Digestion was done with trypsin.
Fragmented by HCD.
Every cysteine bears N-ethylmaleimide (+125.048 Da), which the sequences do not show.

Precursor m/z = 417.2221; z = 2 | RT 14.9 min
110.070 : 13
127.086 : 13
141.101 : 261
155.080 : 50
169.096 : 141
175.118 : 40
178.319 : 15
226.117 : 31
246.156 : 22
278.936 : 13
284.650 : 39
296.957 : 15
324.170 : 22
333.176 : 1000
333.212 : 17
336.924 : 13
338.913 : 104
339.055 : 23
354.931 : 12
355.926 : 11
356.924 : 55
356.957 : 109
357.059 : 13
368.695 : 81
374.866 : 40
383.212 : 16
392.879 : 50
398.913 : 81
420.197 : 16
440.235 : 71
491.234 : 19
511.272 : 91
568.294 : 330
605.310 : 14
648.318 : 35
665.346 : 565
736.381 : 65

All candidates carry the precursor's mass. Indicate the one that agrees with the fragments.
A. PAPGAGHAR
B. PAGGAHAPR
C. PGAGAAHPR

A. Compare the matched b and y ions: 12 for A, 8 for B and 5 for C.

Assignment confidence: 99%
Fragment annotation:
110.070	imm H
127.086	int(PG-CO)
141.101	a(2)
155.080	int(PG)
169.096	b(2)
175.118	y(1)
226.117	int(APG)
246.156	y(2)
284.650	y(6)++
333.176	y(7)++
368.695	y(8)++
383.212	y(3)
420.197	int(PGAGH)
440.235	y(4)
491.234	int(PGAGHA)
511.272	y(5)
568.294	y(6)
648.318	y(7)-NH3
665.346	y(7)
736.381	y(8)